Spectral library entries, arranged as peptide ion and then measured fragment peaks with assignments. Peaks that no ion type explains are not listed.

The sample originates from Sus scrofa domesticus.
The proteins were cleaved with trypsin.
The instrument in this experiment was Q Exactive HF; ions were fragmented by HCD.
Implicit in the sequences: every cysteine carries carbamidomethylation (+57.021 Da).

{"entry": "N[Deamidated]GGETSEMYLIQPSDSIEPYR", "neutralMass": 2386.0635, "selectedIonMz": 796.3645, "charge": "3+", "mz_array": [173.129, 175.119, 185.092, 187.071, 199.181, 201.123, 217.082, 227.175, 230.077, 231.098, 242.150, 244.093, 277.155, 282.109, 288.120, 300.119, 318.131, 321.157, 331.124, 348.122, 359.121, 387.151, 418.209, 435.235, 442.158, 460.170, 511.184, 529.187, 532.257, 546.266, 564.279, 587.282, 629.280, 658.233, 676.245, 677.359, 764.394, 789.270, 807.283, 862.400, 879.421, 948.451, 952.335, 966.452, 970.345, 1045.493, 1055.440, 1063.506, 1083.427, 1173.554, 1174.542, 1191.569, 1196.524], "intensity_array": [2, 8, 3, 2, 4, 2, 3, 2, 2, 2, 8, 2, 2, 2, 1, 5, 1, 2, 2, 3, 3, 4, 6, 26, 4, 5, 3, 2, 12, 3, 13, 11, 3, 5, 5, 7, 24, 6, 13, 2, 11, 3, 11, 17, 18, 6, 3, 100, 12, 3, 13, 9, 2], "annotation": ["SI-CO internal", "y(1)", "PS internal", "GE internal", "LI-CO internal", "SI internal", "SE internal", "LI internal", "b(3)", "ET internal", "IQ internal", "GGE internal", "YL internal", "PSD-H2O internal", "GET internal", "PSD internal", "ETS internal", "y(2)-NH3", "a(4)", "SEM internal", "b(4)", "PSDS internal", "y(3)-NH3", "y(3)", "b(5)-H2O", "b(5)", "SEMY internal", "b(6)-H2O", "y(9) 2+", "y(4)-H2O", "y(4)", "y(10)-H2O 2+", "PSDSIE internal", "b(7)-H2O", "b(7)", "y(5)", "y(6)", "b(8)-H2O", "b(8)", "y(7)-NH3", "y(7)", "y(8)-H2O", "b(9)-H2O", "y(8)", "b(9)", "y(9)-H2O", "a(10)", "y(9)", "b(10)", "y(10)-H2O", "y(10)-NH3", "y(10)", "b(11)"]}
Posterior probability: 99%

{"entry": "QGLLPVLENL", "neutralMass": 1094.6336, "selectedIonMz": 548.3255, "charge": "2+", "mz_array": [84.045, 86.097, 87.056, 102.055, 132.102, 168.077, 169.134, 186.087, 197.129, 215.139, 226.083, 228.134, 229.118, 243.134, 244.093, 246.145, 271.177, 281.161, 282.144, 284.198, 299.171, 310.212, 357.175, 358.162, 384.260, 394.244, 412.256, 439.256, 509.304, 580.384, 590.364, 591.356, 608.375, 667.365, 684.388, 721.462], "intensity_array": [9, 100, 11, 16, 14, 3, 15, 4, 13, 5, 7, 5, 14, 11, 4, 15, 2, 5, 2, 2, 31, 10, 5, 7, 4, 7, 11, 7, 4, 5, 6, 3, 14, 3, 2, 3], "annotation": ["imm. E-H2O", "imm. L/I", "imm. N", "imm. E", "y(1)", "b(2)-H2O", "PV-CO internal", "b(2)", "PV internal", "LE-CO internal", "EN-H2O internal", "y(2)-H2O", "y(2)-NH3", "LE internal", "EN internal", "y(2)", "a(3)", "b(3)-H2O", "b(3)-NH3", "GLL internal", "b(3)", "LPV internal", "y(3)-H2O", "y(3)-NH3", "a(4)", "b(4)-H2O", "b(4)", "PVLE internal", "b(5)", "a(6)", "b(6)-H2O", "b(6)-NH3", "b(6)", "y(6)-NH3", "y(6)", "b(7)"]}
Posterior probability: 99%

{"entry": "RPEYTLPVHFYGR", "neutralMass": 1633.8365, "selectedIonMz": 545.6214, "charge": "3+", "mz_array": [120.081, 136.076, 157.108, 158.092, 169.134, 175.119, 197.129, 199.108, 215.114, 227.103, 232.141, 237.135, 254.162, 257.140, 283.144, 285.134, 311.138, 315.157, 324.162, 334.188, 340.170, 371.697, 378.179, 380.704, 383.204, 389.704, 395.204, 429.229, 438.230, 491.217, 525.248, 542.273, 619.321, 629.303, 647.315, 662.311, 679.332, 701.338, 702.355, 732.404, 742.392, 760.400, 778.399, 857.450, 875.455, 928.527, 956.522], "intensity_array": [9, 10, 5, 6, 12, 14, 4, 3, 4, 3, 6, 5, 7, 12, 8, 16, 4, 6, 3, 5, 72, 4, 5, 4, 11, 3, 34, 3, 15, 3, 4, 100, 11, 19, 49, 6, 90, 8, 3, 41, 5, 80, 24, 5, 50, 49, 39], "annotation": ["imm. F", "imm. Y", "y(1)-H2O", "y(1)-NH3", "PV-CO internal", "y(1)", "PV internal", "PE-CO internal", "y(2)-NH3", "PE internal", "y(2)", "b(2)-NH3", "b(2)", "HF-CO internal", "FY-CO internal", "HF internal", "FY internal", "b(5)-H2O 2+", "b(5) 2+", "PVH internal", "y(5) 2+", "b(6)-H2O 2+", "y(3)-NH3", "b(6) 2+", "b(3)", "y(6) 2+", "y(3)", "b(7) 2+", "y(7) 2+", "PEYT internal", "y(4)-NH3", "y(4)", "a(5)", "b(5)-H2O", "b(5)", "y(5)-NH3", "y(5)", "PVHFYG internal", "b(11) 2+", "a(6)", "b(6)-H2O", "b(6)", "y(6)", "b(7)", "y(7)", "a(8)", "b(8)"]}
Posterior probability: 99%